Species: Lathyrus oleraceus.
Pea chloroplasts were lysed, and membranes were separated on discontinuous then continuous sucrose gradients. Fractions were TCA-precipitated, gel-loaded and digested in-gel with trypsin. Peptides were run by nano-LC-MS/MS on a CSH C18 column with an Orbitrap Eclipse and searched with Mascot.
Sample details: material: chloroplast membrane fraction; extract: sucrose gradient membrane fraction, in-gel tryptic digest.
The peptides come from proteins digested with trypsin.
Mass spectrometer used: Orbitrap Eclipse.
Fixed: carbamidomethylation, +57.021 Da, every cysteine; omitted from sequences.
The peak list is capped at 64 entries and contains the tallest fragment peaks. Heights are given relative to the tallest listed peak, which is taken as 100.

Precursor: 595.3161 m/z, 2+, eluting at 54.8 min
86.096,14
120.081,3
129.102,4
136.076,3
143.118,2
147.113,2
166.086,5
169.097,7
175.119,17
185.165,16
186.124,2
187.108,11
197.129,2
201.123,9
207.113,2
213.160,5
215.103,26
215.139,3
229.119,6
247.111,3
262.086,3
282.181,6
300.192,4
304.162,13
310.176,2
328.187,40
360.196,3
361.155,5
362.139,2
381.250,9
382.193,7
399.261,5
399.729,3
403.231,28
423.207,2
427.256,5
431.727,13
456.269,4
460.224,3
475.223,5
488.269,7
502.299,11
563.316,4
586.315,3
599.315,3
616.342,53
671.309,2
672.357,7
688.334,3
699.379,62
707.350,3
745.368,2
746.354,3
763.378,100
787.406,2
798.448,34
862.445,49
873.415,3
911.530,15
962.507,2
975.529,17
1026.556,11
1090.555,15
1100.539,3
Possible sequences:
#1 VDLVM(ox)NVVER, 0.99
PTMs: oxidation on M5
Calculated monoisotopic mass: 1188.6173 Da
Matched intensity: 90%
Bonds covered: 9 of 9
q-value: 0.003
Protein's organism: Pisum sativum
Observed mass: 1188.618 Da
Order taken from the database: none
What each peak is: 175.119 y1+ +R | 304.162 y2+ +E | 403.231 y3+ +V | 502.299 y4+ +V | 616.342 y5+ +N | 763.378 y6+ +M(ox) | 382.193 y6++ | 862.445 y7+ +V | 431.727 y7++ | 975.529 y8+ +L | 488.269 y8++ | 1090.555 y9+ +D | 215.103 b2+ +VD | 328.187 b3+ +L | 427.256 b4+ +V | 688.334 b6+ +M(ox)N | 787.406 b7+ +V | 599.315 y5-NH3+ | 699.379 y6-CH4SO+ | 745.368 y6-H2O+ | 746.354 y6-NH3+ | 798.448 y7-CH4SO+ | 399.729 y7-CH4SO++ | 911.530 y8-CH4SO+ | 456.269 y8-CH4SO++ | 1026.556 y9-CH4SO+ | 310.176 b3-H2O+ | 671.309 b6-NH3+ | 187.108 a2+ | 300.192 a3+ | 399.261 a4+ | 563.316 prec-CH4SO++ | 586.315 prec-H2O++ | 185.165 int(LV-CO) | 201.123 int(DL-CO) | 213.160 int(LV) | 229.119 int(DL) | 247.111 int(VM(ox)) | 262.086 int(M(ox)N) | 360.196 int(LVM(ox)) | 361.155 int(VM(ox)N) | 460.224 int(VM(ox)NV) | 475.223 int(DLVM(ox)) | 86.096 imm. L/I